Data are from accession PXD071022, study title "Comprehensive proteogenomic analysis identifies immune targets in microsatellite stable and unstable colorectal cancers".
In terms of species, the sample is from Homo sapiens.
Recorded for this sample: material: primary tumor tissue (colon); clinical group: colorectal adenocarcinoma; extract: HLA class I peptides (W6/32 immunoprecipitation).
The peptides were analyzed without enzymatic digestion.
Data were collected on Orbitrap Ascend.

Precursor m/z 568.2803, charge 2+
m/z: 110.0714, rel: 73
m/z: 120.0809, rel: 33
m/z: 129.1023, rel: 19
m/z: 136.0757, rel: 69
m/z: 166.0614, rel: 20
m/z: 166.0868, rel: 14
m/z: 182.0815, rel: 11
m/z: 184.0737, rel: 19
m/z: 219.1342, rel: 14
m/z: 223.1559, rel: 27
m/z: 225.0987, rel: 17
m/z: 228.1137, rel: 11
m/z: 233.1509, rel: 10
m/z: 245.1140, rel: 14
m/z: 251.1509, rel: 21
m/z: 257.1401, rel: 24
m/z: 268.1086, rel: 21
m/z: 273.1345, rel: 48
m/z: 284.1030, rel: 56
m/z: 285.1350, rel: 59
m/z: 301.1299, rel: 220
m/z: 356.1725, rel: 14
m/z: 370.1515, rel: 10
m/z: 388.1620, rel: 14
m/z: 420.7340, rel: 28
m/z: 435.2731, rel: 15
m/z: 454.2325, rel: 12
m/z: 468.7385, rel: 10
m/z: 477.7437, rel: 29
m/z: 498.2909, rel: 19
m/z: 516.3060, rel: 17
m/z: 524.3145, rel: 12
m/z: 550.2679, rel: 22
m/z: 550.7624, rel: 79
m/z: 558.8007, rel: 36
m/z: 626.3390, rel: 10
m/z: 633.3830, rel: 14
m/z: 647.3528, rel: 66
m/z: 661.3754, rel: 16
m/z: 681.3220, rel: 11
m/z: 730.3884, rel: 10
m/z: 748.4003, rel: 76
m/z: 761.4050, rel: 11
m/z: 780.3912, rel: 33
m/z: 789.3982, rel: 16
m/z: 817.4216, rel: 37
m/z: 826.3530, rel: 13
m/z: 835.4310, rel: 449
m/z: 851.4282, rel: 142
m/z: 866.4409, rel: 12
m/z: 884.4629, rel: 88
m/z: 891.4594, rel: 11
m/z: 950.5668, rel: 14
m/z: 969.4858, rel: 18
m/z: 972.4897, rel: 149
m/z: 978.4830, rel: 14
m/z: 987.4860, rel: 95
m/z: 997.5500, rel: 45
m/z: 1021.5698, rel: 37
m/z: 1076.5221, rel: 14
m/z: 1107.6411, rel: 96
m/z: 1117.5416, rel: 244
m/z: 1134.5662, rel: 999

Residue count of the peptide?
9 residues long.

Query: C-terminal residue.
F, phenylalanine.

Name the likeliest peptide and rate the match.
YHSTPDRLF (near certain)

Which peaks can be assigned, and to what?
110.0714 imm. H, 120.0809 imm. F, 136.0757 imm. Y, 166.0868 y1, 273.1345 a2, 301.1299 b2, 370.1515 b3-H2O, 388.1620 b3, 435.2731 y3, 477.7437 y8-H2O++, 647.3528 y5, 730.3884 y6-H2O, 748.4003 y6, 817.4216 y7-H2O, 835.4310 y7, 972.4897 y8

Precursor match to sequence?
Calc. m/z 568.2802, error +0.2 ppm.

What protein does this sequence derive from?
Fibrillin-1 (FBN1, P35555), residues 1186 to 1194.

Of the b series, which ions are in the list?
b2 and b3.

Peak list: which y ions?
y1, y3, y5, y6, y7 and y8.